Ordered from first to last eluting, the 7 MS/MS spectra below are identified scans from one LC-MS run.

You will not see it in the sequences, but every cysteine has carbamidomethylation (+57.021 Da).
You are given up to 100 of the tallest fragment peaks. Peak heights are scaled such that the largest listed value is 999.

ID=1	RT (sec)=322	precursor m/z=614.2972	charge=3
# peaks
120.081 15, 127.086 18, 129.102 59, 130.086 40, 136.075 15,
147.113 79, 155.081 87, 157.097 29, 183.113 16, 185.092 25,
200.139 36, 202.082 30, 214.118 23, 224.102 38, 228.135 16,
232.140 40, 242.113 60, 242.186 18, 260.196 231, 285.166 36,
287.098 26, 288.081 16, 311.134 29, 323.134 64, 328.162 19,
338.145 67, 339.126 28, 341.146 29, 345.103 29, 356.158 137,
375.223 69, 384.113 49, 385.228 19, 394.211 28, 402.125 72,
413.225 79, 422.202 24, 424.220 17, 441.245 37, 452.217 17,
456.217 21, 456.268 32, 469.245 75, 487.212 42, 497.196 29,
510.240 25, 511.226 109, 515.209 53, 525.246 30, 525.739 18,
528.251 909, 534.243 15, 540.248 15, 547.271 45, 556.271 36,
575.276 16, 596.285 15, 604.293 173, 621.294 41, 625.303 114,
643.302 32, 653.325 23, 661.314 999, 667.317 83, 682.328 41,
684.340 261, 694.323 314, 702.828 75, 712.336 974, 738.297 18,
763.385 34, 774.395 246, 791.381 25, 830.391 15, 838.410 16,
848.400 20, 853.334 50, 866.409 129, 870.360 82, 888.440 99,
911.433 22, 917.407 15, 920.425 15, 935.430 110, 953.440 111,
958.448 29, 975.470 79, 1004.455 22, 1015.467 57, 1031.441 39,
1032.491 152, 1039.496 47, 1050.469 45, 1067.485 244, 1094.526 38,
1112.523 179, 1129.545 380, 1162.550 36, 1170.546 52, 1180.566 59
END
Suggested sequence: RQQDPSPGSNLGGGDDLK
Estimated confidence: secure
Lower-ranked matches: nothing close
Modifications: none; Calculated mass: 1839.8711 Da; Matched intensity: 82%; Order taken from the database: R1-Q2, G14-D15
Ion assignments:
147.113 → y1
260.196 → y2
375.223 → y3
547.271 → y5
604.293 → y6
661.314 → y7
774.395 → y8
888.440 → y9
975.470 → y10
1032.491 → y11
1129.545 → y12
285.166 → b2
413.225 → b3
528.251 → b4
625.303 → b5
712.336 → b6
866.409 → b8
953.440 → b9
1067.485 → b10
534.243 → b10²⁺
1180.566 → b11
129.102 → y1-H2O
130.086 → y1-NH3
242.186 → y2-H2O
643.302 → y7-H2O
958.448 → y10-NH3
1015.467 → y11-NH3
1112.523 → y12-NH3
556.271 → y12-H2O²⁺
510.240 → b4-H2O
511.226 → b4-NH3
694.323 → b6-H2O
791.381 → b7-H2O
848.400 → b8-H2O
935.430 → b9-H2O
1162.550 → b11-H2O
667.317 → b14-H2O²⁺
385.228 → a3
684.340 → a6
838.410 → a8
127.086 → internal PG-CO
155.081 → internal PG
157.097 → internal PS-CO
185.092 → internal PS
200.139 → internal NL-CO
202.082 → internal SN
224.102 → internal SPG-H2O
228.135 → internal NL
242.113 → internal SPG
287.098 → internal GGGD
288.081 → internal GDD
341.146 → internal QDP
345.103 → internal GGDD
356.158 → internal PGSN

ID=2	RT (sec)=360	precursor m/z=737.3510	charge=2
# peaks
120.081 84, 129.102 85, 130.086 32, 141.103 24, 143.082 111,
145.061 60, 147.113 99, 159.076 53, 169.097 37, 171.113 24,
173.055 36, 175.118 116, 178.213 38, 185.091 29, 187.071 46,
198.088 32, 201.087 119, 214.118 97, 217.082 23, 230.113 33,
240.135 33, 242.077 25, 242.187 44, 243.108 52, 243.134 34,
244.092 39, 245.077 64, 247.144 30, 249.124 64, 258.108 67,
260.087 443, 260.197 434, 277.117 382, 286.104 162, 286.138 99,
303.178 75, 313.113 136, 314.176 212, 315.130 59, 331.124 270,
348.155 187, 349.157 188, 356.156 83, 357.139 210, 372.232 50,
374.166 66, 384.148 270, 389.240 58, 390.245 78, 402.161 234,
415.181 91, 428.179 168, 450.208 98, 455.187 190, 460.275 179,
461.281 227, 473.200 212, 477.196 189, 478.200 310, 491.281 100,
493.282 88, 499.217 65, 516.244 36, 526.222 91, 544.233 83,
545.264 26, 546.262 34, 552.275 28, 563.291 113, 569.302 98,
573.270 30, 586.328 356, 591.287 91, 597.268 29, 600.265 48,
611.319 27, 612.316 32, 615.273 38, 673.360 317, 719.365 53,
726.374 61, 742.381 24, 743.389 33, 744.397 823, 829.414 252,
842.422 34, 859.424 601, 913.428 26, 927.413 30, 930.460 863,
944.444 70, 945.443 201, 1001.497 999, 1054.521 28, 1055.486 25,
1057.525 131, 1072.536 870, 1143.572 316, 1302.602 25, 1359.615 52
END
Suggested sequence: SGDAAAAADASPSLNR
Estimated confidence: secure
Lower-ranked matches: nothing close
Modifications: none; Calculated mass: 1472.6855 Da; Matched intensity: 57%; Order taken from the database: S1-G2, P12-N15
Ion assignments:
175.118 → y1
586.328 → y5
673.360 → y6
744.397 → y7
859.424 → y8
930.460 → y9
1001.497 → y10
1072.536 → y11
1143.572 → y12
145.061 → b2
260.087 → b3
331.124 → b4
402.161 → b5
473.200 → b6
544.233 → b7
615.273 → b8
569.302 → y5-NH3
913.428 → y9-NH3
1054.521 → y11-H2O
242.077 → b3-H2O
313.113 → b4-H2O
384.148 → b5-H2O
455.187 → b6-H2O
526.222 → b7-H2O
374.166 → a5
516.244 → a7
143.082 → internal AA
159.076 → internal AS
173.055 → internal GD
185.091 → internal SP
187.071 → internal DA
214.118 → internal AAA
244.092 → internal GDA
258.108 → internal DAA
315.130 → internal GDAA

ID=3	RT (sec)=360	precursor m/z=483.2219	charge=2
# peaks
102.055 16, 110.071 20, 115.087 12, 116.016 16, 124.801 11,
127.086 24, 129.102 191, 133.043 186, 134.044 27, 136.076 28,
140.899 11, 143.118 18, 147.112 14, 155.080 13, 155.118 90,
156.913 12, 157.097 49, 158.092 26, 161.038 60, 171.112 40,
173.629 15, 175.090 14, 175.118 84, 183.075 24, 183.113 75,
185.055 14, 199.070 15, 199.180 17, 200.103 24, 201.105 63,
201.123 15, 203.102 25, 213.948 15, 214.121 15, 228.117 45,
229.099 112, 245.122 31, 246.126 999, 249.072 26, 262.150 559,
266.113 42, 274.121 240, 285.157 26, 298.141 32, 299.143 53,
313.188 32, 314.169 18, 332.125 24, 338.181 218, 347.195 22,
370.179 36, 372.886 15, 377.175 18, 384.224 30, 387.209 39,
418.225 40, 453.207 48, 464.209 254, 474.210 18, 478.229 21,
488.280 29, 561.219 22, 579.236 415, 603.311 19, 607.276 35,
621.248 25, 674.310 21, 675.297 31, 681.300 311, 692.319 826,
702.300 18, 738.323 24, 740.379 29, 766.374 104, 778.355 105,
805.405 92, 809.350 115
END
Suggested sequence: CLLDSDSR
Estimated confidence: secure
Lower-ranked matches: nothing close
Modifications: only the fixed ones; Calculated mass: 964.4284 Da; Matched intensity: 60%; Order taken from the database: none
Ion assignments:
175.118 → y1
262.150 → y2
377.175 → y3
464.209 → y4
579.236 → y5
692.319 → y6
805.405 → y7
274.121 → b2
387.209 → b3
158.092 → y1-NH3
245.122 → y2-NH3
674.310 → y6-H2O
675.297 → y6-NH3
133.043 → a1
246.126 → a2
474.210 → parent-H2O²⁺
134.044 → a1+i

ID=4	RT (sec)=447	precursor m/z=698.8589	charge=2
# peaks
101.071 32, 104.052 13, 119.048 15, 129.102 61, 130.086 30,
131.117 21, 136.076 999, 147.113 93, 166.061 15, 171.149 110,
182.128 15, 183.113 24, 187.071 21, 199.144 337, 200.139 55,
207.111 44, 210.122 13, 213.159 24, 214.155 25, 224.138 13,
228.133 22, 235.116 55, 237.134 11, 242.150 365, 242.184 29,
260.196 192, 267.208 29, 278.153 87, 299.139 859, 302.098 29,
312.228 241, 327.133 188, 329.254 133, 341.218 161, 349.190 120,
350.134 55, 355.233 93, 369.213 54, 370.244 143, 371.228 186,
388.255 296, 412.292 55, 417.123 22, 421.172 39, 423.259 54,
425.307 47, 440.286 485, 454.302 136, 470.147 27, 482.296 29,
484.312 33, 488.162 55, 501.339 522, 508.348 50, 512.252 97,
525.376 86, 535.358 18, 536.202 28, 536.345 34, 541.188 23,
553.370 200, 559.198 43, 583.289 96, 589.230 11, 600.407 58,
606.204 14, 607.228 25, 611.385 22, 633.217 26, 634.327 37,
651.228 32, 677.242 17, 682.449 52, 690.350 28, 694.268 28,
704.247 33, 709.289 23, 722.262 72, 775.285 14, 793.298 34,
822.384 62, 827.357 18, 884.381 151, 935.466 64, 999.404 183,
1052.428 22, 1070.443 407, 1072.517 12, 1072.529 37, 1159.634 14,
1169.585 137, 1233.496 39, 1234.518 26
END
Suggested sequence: QVPHILCSPSMK
Estimated confidence: probable
Lower-ranked matches: nothing close
Modifications: only the fixed ones; Calculated mass: 1395.7003 Da; Matched intensity: 8%; Order taken from the database: Q1-V2, H4-I5, C7-S8, P9-S10
Ion assignments:
147.113 → y1
278.153 → y2
709.289 → y6
822.384 → y7
1072.529 → y9
1169.585 → y10
228.133 → b2
935.466 → b8
129.102 → y1-H2O
130.086 → y1-NH3
210.122 → b2-H2O
101.071 → a1
200.139 → a2
690.350 → parent-NH3²⁺
104.052 → imm. M

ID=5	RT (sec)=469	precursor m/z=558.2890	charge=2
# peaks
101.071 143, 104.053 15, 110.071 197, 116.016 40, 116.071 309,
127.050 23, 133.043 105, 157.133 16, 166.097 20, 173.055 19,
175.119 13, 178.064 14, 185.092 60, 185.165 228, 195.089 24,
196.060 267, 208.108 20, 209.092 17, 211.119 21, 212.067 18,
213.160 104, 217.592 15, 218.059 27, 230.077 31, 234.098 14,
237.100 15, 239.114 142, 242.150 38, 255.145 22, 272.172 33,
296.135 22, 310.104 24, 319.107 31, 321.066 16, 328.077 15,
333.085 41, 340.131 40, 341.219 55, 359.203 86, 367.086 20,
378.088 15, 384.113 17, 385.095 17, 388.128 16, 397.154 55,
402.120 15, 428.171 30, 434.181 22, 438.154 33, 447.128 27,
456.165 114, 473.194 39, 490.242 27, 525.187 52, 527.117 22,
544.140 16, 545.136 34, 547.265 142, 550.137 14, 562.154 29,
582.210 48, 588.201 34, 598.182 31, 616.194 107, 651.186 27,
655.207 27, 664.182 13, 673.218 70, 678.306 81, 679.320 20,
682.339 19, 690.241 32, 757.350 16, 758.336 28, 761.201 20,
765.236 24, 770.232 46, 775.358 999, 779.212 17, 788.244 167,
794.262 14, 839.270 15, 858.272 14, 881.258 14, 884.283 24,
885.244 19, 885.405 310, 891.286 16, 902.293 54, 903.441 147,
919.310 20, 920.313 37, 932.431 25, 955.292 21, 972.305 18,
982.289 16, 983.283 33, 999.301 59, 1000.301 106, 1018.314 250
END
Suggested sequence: VIQPMGMSPR
Estimated confidence: secure
Lower-ranked matches: nothing close
Modifications: none; Calculated mass: 1114.5627 Da; Matched intensity: 38%; Order taken from the database: V1-I2
Ion assignments:
175.119 → y1
272.172 → y2
359.203 → y3
490.242 → y4
547.265 → y5
678.306 → y6
775.358 → y7
213.160 → b2
341.219 → b3
255.145 → y2-NH3
757.350 → y7-H2O
758.336 → y7-NH3
885.405 → y8-H2O
185.165 → a2
101.071 → imm. Q
104.053 → imm. M

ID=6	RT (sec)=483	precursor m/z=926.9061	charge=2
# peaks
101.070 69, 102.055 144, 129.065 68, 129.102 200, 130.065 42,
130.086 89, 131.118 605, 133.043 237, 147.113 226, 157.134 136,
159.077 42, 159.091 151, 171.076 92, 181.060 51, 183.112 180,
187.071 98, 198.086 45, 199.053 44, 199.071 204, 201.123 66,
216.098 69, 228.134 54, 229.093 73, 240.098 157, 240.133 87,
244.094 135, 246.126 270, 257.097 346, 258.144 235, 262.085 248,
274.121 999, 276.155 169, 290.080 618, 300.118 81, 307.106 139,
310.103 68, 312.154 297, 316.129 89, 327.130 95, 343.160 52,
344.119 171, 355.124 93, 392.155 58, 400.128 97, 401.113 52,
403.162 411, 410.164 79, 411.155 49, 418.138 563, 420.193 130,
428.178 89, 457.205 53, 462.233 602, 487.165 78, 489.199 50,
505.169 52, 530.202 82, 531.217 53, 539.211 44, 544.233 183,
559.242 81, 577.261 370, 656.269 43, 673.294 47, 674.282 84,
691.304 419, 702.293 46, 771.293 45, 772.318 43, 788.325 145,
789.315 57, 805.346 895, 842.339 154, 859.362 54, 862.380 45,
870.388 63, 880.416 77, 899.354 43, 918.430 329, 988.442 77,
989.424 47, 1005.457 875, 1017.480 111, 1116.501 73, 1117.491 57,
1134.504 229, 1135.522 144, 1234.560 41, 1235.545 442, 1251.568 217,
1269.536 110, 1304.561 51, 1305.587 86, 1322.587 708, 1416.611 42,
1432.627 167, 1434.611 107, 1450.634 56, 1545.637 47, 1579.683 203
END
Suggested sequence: ICEQSTESLNNDWEK
Estimated confidence: secure
Lower-ranked matches: nothing close
Modifications: only the fixed ones; Calculated mass: 1851.7945 Da; Matched intensity: 68%; Order taken from the database: I1-C2
Ion assignments:
147.113 → y1
276.155 → y2
462.233 → y3
577.261 → y4
691.304 → y5
805.346 → y6
918.430 → y7
1005.457 → y8
1134.504 → y9
1235.545 → y10
1322.587 → y11
1450.634 → y12
1579.683 → y13
274.121 → b2
403.162 → b3
531.217 → b4
129.102 → y1-H2O
130.086 → y1-NH3
258.144 → y2-H2O
559.242 → y4-H2O
673.294 → y5-H2O
674.282 → y5-NH3
788.325 → y6-NH3
988.442 → y8-NH3
1116.501 → y9-H2O
1117.491 → y9-NH3
1304.561 → y11-H2O
1432.627 → y12-H2O
246.126 → a2
183.112 → internal SL-H2O
198.086 → internal QS-H2O
201.123 → internal SL
216.098 → internal QS
228.134 → internal LN
229.093 → internal NN
262.085 → internal CE-CO
290.080 → internal CE
316.129 → internal WE
344.119 → internal NND
400.128 → internal CEQ-H2O
418.138 → internal CEQ
457.205 → internal LNND
505.169 → internal CEQS
530.202 → internal NNDW
101.070 → imm. Q
102.055 → imm. E
133.043 → imm. C(cam)
159.091 → imm. W

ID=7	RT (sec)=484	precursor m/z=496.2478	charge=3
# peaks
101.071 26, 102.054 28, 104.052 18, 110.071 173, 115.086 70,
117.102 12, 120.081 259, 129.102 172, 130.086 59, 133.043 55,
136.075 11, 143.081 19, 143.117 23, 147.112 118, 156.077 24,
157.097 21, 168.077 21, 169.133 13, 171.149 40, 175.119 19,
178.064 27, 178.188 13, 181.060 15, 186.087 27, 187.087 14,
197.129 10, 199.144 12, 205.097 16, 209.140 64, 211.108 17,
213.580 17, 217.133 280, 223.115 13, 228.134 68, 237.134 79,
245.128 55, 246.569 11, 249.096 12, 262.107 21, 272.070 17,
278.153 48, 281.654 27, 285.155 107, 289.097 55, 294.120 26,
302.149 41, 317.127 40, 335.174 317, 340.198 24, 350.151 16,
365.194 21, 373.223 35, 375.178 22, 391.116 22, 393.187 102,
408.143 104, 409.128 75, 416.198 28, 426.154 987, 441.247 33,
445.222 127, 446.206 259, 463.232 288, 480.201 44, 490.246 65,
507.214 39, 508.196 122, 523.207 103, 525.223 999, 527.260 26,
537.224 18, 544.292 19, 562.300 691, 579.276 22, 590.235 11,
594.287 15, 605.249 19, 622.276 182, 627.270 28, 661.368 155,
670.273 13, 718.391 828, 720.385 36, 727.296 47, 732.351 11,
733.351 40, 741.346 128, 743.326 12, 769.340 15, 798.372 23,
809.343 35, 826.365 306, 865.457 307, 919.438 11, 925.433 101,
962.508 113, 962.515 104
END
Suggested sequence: CQHVPFGVVQGMK
Estimated confidence: secure
Lower-ranked matches: nothing close
Modifications: only the fixed ones; Calculated mass: 1485.7221 Da; Matched intensity: 87%; Order taken from the database: C1-Q2
Ion assignments:
147.112 → y1
278.153 → y2
335.174 → y3
463.232 → y4
562.300 → y5
281.654 → y5²⁺
661.368 → y6
718.391 → y7
865.457 → y8
962.515 → y9
289.097 → b2
426.154 → b3
213.580 → b3²⁺
525.223 → b4
622.276 → b5
769.340 → b6
826.365 → b7
925.433 → b8
129.102 → y1-H2O
130.086 → y1-NH3
445.222 → y4-H2O
446.206 → y4-NH3
272.070 → b2-NH3
408.143 → b3-H2O
409.128 → b3-NH3
507.214 → b4-H2O
508.196 → b4-NH3
605.249 → b5-NH3
809.343 → b7-NH3
133.043 → a1
741.346 → a6
798.372 → a7
490.246 → parent-H2O³⁺
157.097 → internal GV
169.133 → internal VP-CO
171.149 → internal VV-CO
186.087 → internal QG
197.129 → internal VP
199.144 → internal VV
205.097 → internal FG
209.140 → internal HV-CO
217.133 → internal PF-CO
228.134 → internal VQ
237.134 → internal HV
245.128 → internal PF
285.155 → internal VQG
302.149 → internal PFG
317.127 → internal QGM
365.194 → internal QHV
416.198 → internal VQGM
101.071 → imm. Q
104.052 → imm. M
110.071 → imm. H
120.081 → imm. F

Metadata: Proteolysis was carried out with trypsin. The instrument was Orbitrap Fusion Lumos.